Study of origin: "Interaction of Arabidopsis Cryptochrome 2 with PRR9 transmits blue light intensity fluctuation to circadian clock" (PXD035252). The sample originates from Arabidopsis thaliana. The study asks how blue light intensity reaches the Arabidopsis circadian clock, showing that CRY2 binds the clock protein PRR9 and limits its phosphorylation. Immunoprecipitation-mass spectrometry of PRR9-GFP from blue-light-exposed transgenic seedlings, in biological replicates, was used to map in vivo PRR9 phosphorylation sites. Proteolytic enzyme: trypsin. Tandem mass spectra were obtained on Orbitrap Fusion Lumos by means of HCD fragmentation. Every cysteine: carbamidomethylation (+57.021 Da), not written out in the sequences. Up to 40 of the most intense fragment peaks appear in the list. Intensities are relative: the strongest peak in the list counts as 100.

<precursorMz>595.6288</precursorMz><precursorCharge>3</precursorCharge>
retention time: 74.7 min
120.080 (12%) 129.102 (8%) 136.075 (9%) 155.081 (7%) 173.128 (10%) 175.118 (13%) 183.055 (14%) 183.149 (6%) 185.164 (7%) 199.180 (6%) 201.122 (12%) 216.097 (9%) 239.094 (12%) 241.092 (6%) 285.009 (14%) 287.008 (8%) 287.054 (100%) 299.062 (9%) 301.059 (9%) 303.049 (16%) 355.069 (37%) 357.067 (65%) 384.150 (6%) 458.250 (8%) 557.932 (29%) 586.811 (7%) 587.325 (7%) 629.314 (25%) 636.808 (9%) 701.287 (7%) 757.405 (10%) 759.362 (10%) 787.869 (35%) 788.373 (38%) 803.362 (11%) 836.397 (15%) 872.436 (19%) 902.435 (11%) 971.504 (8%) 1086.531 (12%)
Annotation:
y1: 175.118
y3: 458.250
y5: 629.314
y6: 757.405
y7: 872.436
y8: 971.504
y9: 1086.531
y10^2+: 636.808
y13^2+: 759.362
y14^2+: 787.869
y15^2+: 836.397
y15^3+: 557.932
a2: 183.149
y14^2+ M+1: 788.373
Possible sequences:
  LPGSSAWDVDKGNPWR, confident
Modified residues: none | Chemical formula: C80H117N23O24 | Calculated monoisotopic mass: 1783.8642 Da | Precursor mass error: +0.2 ppm | Matched intensity: 36% | Backbone bonds with an ion: 11 of 15 | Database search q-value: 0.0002